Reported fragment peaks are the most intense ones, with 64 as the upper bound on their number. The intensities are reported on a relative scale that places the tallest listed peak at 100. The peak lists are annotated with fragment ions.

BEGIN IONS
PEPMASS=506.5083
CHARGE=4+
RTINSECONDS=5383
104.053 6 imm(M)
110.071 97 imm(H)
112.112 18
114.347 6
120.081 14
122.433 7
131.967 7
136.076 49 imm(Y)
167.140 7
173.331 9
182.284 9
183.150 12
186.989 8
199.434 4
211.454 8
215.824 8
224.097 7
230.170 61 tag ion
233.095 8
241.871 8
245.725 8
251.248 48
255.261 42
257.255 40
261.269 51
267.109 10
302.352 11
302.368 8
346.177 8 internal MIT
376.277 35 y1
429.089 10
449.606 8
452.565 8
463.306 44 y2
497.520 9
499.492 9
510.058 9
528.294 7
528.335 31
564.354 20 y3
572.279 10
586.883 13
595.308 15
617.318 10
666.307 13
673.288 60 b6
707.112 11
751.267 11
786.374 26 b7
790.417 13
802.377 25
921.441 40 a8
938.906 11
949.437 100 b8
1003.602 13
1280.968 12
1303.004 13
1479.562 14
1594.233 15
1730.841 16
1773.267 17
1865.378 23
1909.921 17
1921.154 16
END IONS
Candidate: TREGNDLYHEMITSK(tmt) [0.99]
Explained intensity: 43% | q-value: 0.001 | Residues the ladder does not order: T1-D6, H9-I12

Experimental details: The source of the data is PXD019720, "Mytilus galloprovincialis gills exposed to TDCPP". Species: Mytilus galloprovincialis. Sample details: run type: fraction series; material: gills; mixed conditions: control, solvent control (acetone) and TDCPP 10 µg/L at 7 and 28 days; extract: high pH reversed-phase peptide fraction; fraction: fraction 2. Enzymatic digestion was performed using trypsin. The measurements were made on LTQ Orbitrap Elite.